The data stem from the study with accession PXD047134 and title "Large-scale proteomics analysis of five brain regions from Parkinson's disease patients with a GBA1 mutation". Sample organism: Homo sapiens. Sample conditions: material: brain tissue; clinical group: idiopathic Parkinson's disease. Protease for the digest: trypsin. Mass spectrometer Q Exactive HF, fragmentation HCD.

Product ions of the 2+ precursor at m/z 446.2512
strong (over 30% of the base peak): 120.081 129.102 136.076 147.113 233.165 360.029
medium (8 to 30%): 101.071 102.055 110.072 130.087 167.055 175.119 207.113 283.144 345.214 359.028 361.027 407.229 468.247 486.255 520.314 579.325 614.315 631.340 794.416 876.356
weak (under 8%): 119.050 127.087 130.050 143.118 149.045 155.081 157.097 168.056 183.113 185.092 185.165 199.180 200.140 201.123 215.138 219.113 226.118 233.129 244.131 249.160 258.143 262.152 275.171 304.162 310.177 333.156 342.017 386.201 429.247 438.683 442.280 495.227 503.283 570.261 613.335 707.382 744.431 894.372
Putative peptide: FLQVEQK
Match confidence: confident
Mods: none | Calculated monoisotopic mass: 890.4862 Da | Precursor error: +1.9 ppm | Bond coverage: 5 of 6 | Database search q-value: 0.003 | Protein match: 1-phosphatidylinositol 4,5-bisphosphate phosphodiesterase eta-2 (PLCH2, O75038) | Residues: 266-272 | Taxon: Homo sapiens | Neutral mass: 890.488 Da
Ion assignments: 101.071: imm Q; 102.055: imm E; 120.081: imm F; 129.102: y1-H2O; 130.087: y1-NH3; 147.113: y1; 233.165: a2; 258.143: y2-NH3; 275.171: y2; 386.201: y3-H2O; 486.255: y4-NH3; 503.283: y4; 613.335: y5-H2O; 614.315: y5-NH3; 631.340: y5; 744.431: y6